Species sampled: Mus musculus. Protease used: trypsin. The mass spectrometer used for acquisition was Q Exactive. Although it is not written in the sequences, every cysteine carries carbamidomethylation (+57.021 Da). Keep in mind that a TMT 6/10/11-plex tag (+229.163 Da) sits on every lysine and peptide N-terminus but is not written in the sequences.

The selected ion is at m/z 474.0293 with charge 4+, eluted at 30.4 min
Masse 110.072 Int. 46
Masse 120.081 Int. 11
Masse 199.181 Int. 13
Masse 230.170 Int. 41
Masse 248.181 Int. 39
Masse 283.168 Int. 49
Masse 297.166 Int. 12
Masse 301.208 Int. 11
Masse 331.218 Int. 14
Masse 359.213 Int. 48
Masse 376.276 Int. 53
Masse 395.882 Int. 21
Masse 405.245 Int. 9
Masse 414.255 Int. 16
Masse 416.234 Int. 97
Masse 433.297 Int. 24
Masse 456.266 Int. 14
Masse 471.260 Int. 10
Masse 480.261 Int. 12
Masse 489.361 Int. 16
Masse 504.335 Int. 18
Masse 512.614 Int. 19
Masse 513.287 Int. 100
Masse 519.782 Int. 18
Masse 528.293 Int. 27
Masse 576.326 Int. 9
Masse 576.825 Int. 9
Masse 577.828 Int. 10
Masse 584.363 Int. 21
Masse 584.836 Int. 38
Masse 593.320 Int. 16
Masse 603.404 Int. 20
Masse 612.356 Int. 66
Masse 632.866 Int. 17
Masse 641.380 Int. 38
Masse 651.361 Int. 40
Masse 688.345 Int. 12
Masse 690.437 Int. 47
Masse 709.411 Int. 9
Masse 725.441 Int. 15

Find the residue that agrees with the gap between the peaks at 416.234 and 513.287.
The gap is 97.053, which matches proline (P), residue mass 97.053.

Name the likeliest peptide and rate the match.
  ADPVLLNNHSNLK (0.99)

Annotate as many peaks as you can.
110.072 [imm. H], 230.170 [whole tag], 301.208 [b1], 376.276 [y1], 405.245 [y5-H2O^2], 414.255 [y5^2], 416.234 [b2], 489.361 [y2], 513.287 [b3], 519.782 [y7-NH3^2], 528.293 [y7^2], 576.326 [y8-NH3^2], 576.825 [y8-NH3^2 iso1], 584.363 [a4], 584.836 [y8^2], 603.404 [y3], 612.356 [b4], 632.866 [y9-NH3^2], 641.380 [y9^2], 690.437 [y4], 725.441 [b5]